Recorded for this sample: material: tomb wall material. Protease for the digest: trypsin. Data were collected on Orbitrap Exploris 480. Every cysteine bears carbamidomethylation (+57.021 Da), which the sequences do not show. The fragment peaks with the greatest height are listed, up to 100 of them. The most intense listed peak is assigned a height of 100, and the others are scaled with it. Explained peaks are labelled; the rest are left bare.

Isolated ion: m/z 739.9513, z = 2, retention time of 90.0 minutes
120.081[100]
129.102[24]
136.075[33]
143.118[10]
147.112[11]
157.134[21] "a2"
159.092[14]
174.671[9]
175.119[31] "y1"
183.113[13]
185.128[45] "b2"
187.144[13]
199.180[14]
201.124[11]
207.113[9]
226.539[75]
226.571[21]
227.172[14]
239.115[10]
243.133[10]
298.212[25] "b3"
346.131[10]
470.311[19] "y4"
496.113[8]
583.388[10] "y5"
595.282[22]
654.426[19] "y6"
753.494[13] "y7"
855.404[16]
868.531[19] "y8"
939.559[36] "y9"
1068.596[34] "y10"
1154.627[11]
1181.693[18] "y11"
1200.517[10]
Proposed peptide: LALLEADVALPVVR, low, 50% or IALLEADVALPVVR, low, 50%
The I/L forms fit the peaks equally well.
Neutral mass: 1477.888 Da